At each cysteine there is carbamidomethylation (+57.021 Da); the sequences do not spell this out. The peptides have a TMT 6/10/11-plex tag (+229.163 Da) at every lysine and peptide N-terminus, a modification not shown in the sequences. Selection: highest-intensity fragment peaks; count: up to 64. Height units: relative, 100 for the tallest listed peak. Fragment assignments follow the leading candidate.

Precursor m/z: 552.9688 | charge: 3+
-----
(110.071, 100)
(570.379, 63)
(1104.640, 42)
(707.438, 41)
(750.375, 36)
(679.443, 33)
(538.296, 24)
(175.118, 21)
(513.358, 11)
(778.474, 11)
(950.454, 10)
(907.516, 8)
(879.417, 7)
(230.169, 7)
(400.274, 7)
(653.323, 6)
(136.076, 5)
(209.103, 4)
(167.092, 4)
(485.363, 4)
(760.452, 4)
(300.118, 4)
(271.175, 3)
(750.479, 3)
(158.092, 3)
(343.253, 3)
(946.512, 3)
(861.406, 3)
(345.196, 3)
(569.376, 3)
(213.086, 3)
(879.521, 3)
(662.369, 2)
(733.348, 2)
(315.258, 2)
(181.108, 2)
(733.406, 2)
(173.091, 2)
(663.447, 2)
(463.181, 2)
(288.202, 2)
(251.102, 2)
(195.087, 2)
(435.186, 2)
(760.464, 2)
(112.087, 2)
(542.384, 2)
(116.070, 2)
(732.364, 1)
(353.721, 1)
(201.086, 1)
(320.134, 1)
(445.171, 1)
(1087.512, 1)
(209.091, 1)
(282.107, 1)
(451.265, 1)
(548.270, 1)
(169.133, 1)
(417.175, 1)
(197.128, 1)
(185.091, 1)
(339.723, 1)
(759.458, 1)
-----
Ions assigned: {"immonium H": 110.071, "b4": 570.379, "b5": 707.438, "y6": 750.375, "a5": 679.443, "y4": 538.296, "y1": 175.118, "b3": 513.358, "b6": 778.474, "y8": 950.454, "b7": 907.516, "y7": 879.417, "tag ion": 230.169, "b2": 400.274, "y5": 653.323, "immonium Y": 136.076, "internal HA": 209.103, "internal GH-CO": 167.092, "a3": 485.363, "internal PDS": 300.118, "y2-NH3": 271.175, "a6": 750.479, "y1-NH3": 158.092, "b1": 343.253, "y7-H2O": 861.406, "internal PD": 213.086, "a7": 879.521, "y6-NH3": 733.348, "a1": 315.258, "internal HA-CO": 181.108, "internal AE-CO": 173.091, "internal PDSY": 463.181, "y2": 288.202, "internal SY": 251.102, "internal GH": 195.087, "b6-H2O": 760.464, "immonium R-NH3": 112.087, "a4": 542.384, "y6-H2O": 732.364, "internal AE": 201.086, "y9": 1087.512, "internal PDS-H2O": 282.107, "y3": 451.265, "internal PD-CO": 185.091}
Plausible peptides:
1. IGLGHAEPDSYLR	very high
Explained intensity: 86%; Bond coverage: 12 of 12; Protein: Uncharacterized protein (NEMVEDRAFT_v1g247874, A7SX05); Residues: 205-217; Observed mass: 1655.885 Da; Order taken from the database: none

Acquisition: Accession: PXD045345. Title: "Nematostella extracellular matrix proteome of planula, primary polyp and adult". The sample under study is from Nematostella vectensis. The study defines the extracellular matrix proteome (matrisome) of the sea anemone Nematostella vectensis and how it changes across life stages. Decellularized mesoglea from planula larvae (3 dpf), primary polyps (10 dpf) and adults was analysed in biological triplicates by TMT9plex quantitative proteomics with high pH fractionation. Experimental condition: material: decellularized mesoglea (extracellular matrix). Proteins were cut into peptides with trypsin. Spectra from Q Exactive.